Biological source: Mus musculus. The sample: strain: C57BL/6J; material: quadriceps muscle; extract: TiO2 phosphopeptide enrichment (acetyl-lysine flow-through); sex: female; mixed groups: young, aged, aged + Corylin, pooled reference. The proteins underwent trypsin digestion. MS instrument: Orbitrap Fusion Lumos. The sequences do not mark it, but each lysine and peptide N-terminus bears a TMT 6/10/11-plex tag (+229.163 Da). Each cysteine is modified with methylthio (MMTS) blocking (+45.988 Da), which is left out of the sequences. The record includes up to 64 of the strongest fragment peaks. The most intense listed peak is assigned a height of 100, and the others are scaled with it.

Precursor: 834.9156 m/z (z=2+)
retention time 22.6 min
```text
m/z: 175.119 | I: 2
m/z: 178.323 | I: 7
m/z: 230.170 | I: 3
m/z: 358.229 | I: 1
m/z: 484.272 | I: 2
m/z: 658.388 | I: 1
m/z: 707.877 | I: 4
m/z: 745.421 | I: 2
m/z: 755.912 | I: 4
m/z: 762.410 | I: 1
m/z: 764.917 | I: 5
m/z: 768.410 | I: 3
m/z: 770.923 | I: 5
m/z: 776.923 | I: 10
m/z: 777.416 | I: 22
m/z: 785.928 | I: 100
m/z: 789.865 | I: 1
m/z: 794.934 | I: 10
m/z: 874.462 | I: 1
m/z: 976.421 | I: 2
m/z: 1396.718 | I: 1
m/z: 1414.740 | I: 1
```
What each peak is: 175.119 is y1+ +R; 658.388 is y6+; 745.421 is y7+ +S; 874.462 is y8+ +E; 358.229 is b1+ +Q; 484.272 is b3-H3PO4+; 785.928 is precursor-H3PO4++; 230.170 is cleaved tag
Match: QGS[+79.9663]GRESPSLVSR 99%
PTMs: phosphorylation on S3
Formula: C62[13C]4H115N21[15N]O26P
Theoretical neutral mass: 1667.8195 Da
Error: -1.7 ppm
Intensity explained: 60%
Backbone bonds with an ion: 5 of 12
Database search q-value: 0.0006
Source protein: Ataxin-2-like protein (Atxn2l, Q7TQH0)
Location: 331-343
Taxon: Mus musculus
Observed mass: 1667.817 Da
Residues whose order the peaks leave open: G2-R5, P8-S12